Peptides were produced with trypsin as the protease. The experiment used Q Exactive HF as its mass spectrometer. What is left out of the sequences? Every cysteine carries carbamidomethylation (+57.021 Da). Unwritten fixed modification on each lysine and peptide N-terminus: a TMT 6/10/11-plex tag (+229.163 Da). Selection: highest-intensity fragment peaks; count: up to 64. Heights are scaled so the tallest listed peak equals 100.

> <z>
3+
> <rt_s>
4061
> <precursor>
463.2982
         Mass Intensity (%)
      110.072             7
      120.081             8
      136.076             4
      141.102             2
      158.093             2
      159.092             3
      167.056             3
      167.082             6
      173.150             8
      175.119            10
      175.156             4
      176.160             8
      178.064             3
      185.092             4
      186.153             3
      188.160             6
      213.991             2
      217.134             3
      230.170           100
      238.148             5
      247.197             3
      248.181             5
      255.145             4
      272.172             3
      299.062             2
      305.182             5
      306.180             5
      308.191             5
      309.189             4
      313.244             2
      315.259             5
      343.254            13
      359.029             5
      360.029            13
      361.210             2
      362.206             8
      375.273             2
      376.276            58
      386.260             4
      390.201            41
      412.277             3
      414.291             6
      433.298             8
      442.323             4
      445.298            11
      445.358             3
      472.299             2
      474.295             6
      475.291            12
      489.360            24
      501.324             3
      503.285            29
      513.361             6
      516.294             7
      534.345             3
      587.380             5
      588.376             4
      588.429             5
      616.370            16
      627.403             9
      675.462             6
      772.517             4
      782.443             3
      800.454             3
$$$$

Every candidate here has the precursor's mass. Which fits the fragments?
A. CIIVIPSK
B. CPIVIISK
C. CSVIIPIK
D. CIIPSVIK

D, peptide CIIPSVIK. b and y ions matched in the spectrum: 5 for A, 2 for B, 3 for C and 9 for D.

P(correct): 99%
What each peak is:
tag ion 230.170
a1 362.206
y1 376.276
b1 390.201
a2 475.291
y2 489.360
b2 503.285
a3 588.376
y3 588.429
b3 616.370
y4 675.462
y5 772.517
b5-H2O 782.443
b5 800.454